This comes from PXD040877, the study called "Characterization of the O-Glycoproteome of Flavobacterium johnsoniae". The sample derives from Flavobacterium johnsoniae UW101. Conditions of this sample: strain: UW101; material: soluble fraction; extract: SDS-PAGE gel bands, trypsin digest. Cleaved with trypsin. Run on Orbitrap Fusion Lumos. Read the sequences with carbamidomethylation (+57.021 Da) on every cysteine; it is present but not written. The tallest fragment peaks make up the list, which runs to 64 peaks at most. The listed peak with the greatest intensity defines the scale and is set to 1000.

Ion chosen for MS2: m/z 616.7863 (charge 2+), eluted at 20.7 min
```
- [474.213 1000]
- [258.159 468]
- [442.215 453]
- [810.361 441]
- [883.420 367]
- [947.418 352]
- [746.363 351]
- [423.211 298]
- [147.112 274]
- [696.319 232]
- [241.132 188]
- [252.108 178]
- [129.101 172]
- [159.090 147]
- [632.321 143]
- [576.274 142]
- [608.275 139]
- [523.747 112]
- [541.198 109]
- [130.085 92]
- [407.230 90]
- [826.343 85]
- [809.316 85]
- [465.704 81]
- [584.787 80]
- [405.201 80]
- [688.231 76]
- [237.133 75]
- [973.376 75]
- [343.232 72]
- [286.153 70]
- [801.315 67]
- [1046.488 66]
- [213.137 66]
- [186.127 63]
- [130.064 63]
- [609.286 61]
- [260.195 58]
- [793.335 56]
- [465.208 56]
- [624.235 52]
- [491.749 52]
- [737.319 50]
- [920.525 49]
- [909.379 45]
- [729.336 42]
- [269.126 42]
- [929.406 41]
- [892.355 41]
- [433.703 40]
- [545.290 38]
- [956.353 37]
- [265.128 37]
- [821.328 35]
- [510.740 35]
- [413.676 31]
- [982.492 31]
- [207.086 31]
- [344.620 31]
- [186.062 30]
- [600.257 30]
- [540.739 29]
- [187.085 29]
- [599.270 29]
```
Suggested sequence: WVHNSSDM[Oxidation]IK
Estimated confidence: 99%
Theoretical neutral mass: 1231.5656 Da
Precursor error: -6.1 ppm
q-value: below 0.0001
Organism: Flavobacterium johnsoniae
Interpreted peaks:
129.101 y1-H2O
130.085 y1-NH3
147.112 y1
159.090 Imm-W
237.133 VH internal
252.108 HN internal
258.159 a2
260.195 y2
286.153 b2
343.232 y3-CH4SO
405.201 b3-H2O
407.230 y3
413.676 b7^2
423.211 b3
442.215 y8-CH4SO^2
465.208 y8-H2O^2
465.704 y8-NH3^2
474.213 y8^2
491.749 y9-CH4SO^2
523.747 y9^2
545.290 y5-CH4SO
584.787 prec-CH4SO^2
608.275 prec-NH3^2
609.286 y5
632.321 y6-CH4SO
696.319 y6
746.363 y7-CH4SO
793.335 y7-NH3
809.316 b7-NH3
810.361 y7
826.343 b7
883.420 y8-CH4SO
909.379 b8-CH4SO
929.406 y8-H2O
947.418 y8
956.353 b8-NH3
973.376 b8
982.492 y9-CH4SO
1046.488 y9